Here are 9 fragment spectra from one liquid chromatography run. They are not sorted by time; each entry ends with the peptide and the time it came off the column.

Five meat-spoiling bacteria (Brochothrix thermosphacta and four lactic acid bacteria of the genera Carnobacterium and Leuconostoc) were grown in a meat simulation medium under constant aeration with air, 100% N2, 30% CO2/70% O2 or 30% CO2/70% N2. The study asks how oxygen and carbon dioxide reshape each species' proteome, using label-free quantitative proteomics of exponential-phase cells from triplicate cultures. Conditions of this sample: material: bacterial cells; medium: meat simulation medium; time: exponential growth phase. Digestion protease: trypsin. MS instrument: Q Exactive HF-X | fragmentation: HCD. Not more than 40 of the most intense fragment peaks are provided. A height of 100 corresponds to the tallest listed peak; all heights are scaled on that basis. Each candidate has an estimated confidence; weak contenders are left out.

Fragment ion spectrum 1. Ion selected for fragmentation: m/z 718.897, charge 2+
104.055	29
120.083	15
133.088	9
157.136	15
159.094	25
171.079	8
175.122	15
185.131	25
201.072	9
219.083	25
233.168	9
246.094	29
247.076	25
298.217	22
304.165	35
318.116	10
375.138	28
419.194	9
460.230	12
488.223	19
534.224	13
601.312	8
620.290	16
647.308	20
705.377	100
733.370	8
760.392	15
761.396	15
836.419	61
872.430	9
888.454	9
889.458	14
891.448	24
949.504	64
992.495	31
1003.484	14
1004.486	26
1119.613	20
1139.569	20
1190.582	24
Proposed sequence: ALLFTGTIAENMR
Confidence: 90%
Annotation: y9 (992.495) | imm M (104.055) | b2 (185.131) | y8 (891.448) | b3 (298.217) | y10 (1139.569) | y5 (620.290) | a2 (157.136) | y1 (175.122) | imm F (120.083) | y6 (733.370)
Likely co-fragmented peptide: DMAGLLMPQAAYR (2+), giving b2 (247.076) | b3 (318.116) | b4 (375.138) | b5 (488.223) | b6 (601.312) | y6 (705.377) | y7 (836.419) | y8 (949.504) | y10 (1119.613)
Retention time: 55.3 min

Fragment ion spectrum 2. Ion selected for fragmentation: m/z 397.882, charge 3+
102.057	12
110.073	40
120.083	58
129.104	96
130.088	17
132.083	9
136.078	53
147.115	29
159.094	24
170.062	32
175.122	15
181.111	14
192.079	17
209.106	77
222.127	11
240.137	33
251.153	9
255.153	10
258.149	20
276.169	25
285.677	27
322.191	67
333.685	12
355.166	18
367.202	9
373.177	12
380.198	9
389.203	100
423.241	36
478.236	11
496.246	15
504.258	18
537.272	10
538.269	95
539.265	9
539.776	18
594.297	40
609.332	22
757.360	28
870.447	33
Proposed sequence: LAHLYGFNEK
Confidence: 99%
Annotation: y1-H2O (129.104) | b3 (322.191) | imm F (120.083) | imm Y (136.078) | y5 (594.297) | imm H (110.073) | y7 (870.447) | y1 (147.115) | y6 (757.360) | y2-H2O (258.149) | y9^2 (539.776) | y8^2 (504.258) | y1-NH3 (130.088) | y3-NH3 (373.177) | imm E (102.057) | y4 (537.272)
Retention time: 38.4 min

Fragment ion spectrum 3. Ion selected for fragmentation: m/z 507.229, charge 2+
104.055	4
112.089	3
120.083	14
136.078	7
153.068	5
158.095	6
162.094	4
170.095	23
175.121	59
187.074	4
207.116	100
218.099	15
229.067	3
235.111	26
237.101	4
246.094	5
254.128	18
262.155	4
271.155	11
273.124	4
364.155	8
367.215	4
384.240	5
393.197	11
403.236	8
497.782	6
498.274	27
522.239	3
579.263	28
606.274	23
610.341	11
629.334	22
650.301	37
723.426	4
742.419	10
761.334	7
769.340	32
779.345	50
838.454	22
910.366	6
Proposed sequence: SFEAGEMSR
Confidence: 99%
Annotation: a2 (207.116) | y1 (175.121) | y7 (779.345) | y6 (650.301) | y5 (579.263) | b2 (235.111) | imm F (120.083) | y3 (393.197) | b3 (364.155) | y7-H2O (761.334) | y1-NH3 (158.095) | y2 (262.155) | imm M (104.055) | int(GE) (187.074) | imm R-NH3 (112.089) | y4 (522.239)
Likely co-fragmented peptide: NRIPELDR (2+), giving b2 (271.155) | b3 (384.240) | y3 (403.236) | b5 (610.341) | y5 (629.334) | b6 (723.426) | y6 (742.419) | b7 (838.454)
Retention time: 32.3 min

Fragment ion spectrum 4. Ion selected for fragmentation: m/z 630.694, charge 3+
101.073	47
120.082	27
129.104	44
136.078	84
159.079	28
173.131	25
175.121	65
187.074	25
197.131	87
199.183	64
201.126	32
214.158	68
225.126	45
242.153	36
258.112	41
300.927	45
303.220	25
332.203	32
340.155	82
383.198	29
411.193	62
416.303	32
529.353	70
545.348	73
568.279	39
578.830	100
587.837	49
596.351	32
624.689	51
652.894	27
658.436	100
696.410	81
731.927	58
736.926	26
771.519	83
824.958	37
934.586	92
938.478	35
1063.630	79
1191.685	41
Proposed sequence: QLDAASLQEYLLEIKR
Confidence: 99%
Annotation: y5 (658.436) | y7 (934.586) | imm Y (136.078) | y6 (771.519) | b3-NH3 (340.155) | y11^2 (696.410) | y8 (1063.630) | y4 (545.348) | a2 (214.158) | y1 (175.121) | b4-NH3 (411.193) | y12^2 (731.927) | parent-H2O^3 (624.689) | y9-NH3^2 (587.837) | a1 (101.073) | b2-NH3 (225.126) | y9 (1191.685) | int(QE) (258.112) | b6-H2O (568.279) | y14^2 (824.958) | b2 (242.153) | b9-H2O (938.478) | int(SL) (201.126) | y3 (416.303) | y9^2 (596.351) | int(AS) (159.079) | y10^2 (652.894) | int(SL-CO) (173.131) | y2 (303.220) | int(DA) (187.074)
Retention time: 57.3 min

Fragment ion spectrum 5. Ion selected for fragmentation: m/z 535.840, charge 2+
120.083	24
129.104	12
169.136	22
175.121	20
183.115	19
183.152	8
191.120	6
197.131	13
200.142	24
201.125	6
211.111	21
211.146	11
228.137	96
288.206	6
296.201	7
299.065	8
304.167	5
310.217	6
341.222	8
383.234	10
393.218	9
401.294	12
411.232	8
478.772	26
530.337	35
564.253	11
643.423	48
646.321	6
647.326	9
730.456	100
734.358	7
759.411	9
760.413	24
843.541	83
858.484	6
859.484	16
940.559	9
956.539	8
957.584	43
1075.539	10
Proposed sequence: INLSIELLR
Confidence: 99%
Annotation: y6 (730.456) | b2 (228.137) | y7 (843.541) | y5 (643.423) | y8 (957.584) | y4 (530.337) | a2 (200.142) | b2-NH3 (211.111) | y1 (175.121) | int(LS-H2O) (183.115) | y3 (401.294) | y8-NH3 (940.559) | b4-NH3 (411.232) | b3 (341.222) | int(LS) (201.125) | y2 (288.206)
Retention time: 57.0 min

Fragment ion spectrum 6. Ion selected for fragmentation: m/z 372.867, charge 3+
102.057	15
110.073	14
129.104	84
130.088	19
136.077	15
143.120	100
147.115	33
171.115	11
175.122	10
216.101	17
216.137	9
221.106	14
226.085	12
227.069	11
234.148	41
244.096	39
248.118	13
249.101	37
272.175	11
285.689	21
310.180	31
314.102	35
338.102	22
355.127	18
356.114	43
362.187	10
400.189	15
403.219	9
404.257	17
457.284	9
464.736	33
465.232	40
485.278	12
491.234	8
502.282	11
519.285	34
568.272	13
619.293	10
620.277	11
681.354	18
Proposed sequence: GLQHIEEYK
Confidence: 99%
Annotation: a2 (143.120) | y1-H2O (129.104) | y7-NH3^2 (465.232) | y7-H2O^2 (464.736) | y1 (147.115) | y2 (310.180) | y1-NH3 (130.088) | y5 (681.354) | imm Y (136.077) | imm E (102.057) | imm H (110.073) | y4 (568.272) | b2 (171.115)
Retention time: 31.3 min

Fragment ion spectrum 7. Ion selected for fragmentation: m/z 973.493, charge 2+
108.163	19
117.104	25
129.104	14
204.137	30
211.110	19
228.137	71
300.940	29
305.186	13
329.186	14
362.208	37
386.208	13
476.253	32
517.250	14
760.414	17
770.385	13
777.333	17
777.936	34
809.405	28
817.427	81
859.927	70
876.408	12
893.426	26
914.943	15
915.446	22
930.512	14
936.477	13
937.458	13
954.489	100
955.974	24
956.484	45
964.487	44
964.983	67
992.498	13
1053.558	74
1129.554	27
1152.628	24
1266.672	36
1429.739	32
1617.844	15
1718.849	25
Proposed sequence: VQTGMYNVVHGGNLNGTGK
Confidence: 99%
Annotation: y10 (954.489) | y9 (817.427) | y11 (1053.558) | b2 (228.137) | y17^2 (859.927) | parent-NH3^2 (964.983) | parent-H2O^2 (964.487) | y4 (362.208) | y13 (1266.672) | y5 (476.253) | y14 (1429.739) | y2 (204.137) | y16^2 (809.405) | b10 (1129.554) | b8 (893.426) | y17 (1718.849) | y12 (1152.628) | y18-NH3^2 (915.446) | b2-NH3 (211.110) | b7-NH3 (777.333) | b3 (329.186) | b5 (517.250) | y1-H2O (129.104) | b9 (992.498) | y10-H2O (936.477) | y3 (305.186) | b4 (386.208) | y10-NH3 (937.458) | b8-NH3 (876.408)
Retention time: 38.2 min

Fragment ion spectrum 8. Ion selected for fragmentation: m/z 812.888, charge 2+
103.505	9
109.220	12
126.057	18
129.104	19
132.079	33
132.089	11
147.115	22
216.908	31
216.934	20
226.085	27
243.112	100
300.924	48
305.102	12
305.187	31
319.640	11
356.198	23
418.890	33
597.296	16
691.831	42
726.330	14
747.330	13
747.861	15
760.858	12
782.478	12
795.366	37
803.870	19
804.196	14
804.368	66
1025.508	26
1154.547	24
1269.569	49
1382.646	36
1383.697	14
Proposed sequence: NQLDEGNKEYESAK
Confidence: 99%
Annotation: b2 (243.112) | parent-NH3^2 (804.368) | y11 (1269.569) | y12^2 (691.831) | y12 (1382.646) | y3 (305.187) | b2-NH3 (226.085) | y9 (1025.508) | y10 (1154.547) | b3 (356.198) | y1 (147.115) | y1-H2O (129.104) | parent-H2O^2 (803.870) | y5 (597.296) | y6 (726.330)
Retention time: 27.6 min

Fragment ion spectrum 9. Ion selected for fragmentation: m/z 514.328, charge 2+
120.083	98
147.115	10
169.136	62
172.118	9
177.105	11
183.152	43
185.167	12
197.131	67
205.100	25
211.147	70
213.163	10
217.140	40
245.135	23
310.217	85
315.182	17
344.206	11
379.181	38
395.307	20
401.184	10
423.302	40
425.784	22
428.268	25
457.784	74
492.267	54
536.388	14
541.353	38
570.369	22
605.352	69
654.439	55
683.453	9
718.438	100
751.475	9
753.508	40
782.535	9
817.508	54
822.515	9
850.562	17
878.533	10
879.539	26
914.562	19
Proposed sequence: LPVLLLGM(ox)R
Confidence: 99%
Annotation: y6 (718.438) | b3 (310.217) | y8^2 (457.784) | b2 (211.147) | y5 (605.352) | int(PV) (197.131) | int(PV-CO) (169.136) | y6-CH4SO (654.439) | y7 (817.508) | y4 (492.267) | a2 (183.152) | y7-CH4SO (753.508) | b4 (423.302) | y3 (379.181) | y5-CH4SO (541.353) | y4-CH4SO (428.268) | y8-CH4SO^2 (425.784) | a4 (395.307) | y8 (914.562) | y3-CH4SO (315.182) | y8-CH4SO (850.562) | b5 (536.388) | int(VL-CO) (185.167) | int(VL) (213.163)
Retention time: 54.8 min